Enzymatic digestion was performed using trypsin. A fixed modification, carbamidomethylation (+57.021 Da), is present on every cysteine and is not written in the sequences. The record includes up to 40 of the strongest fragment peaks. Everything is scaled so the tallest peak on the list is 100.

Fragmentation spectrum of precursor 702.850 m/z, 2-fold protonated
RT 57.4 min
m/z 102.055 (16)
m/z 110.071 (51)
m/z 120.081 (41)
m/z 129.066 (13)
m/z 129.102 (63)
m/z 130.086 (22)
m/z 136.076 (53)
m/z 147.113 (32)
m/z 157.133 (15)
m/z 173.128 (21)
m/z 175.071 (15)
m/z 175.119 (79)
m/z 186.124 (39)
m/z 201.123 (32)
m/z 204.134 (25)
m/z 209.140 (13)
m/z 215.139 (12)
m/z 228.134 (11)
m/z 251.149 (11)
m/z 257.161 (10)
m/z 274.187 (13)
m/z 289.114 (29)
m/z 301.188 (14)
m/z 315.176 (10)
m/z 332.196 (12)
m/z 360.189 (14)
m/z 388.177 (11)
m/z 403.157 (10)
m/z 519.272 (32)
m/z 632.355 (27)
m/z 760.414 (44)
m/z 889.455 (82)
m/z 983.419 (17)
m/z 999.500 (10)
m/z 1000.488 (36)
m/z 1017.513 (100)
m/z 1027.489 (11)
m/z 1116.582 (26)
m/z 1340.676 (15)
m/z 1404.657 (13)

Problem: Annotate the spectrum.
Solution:
175.119	y1 +R
274.187	y2 +V
519.272	y4 +NM
632.355	y5 +I
760.414	y6 +Q
889.455	y7 +E
1017.513	y8 +Q
1116.582	y9 +V
175.071	b2 +SS
289.114	b3 +N
257.161	y2-NH3
999.500	y8-H2O
228.134	int. VQ
102.055	imm. E

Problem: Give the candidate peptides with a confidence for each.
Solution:
  SSNVQEQINMVR 0.99

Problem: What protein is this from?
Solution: Tropomyosin, putative (G4M1N6), residues 228 to 239.

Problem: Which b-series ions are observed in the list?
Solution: b2 and b3.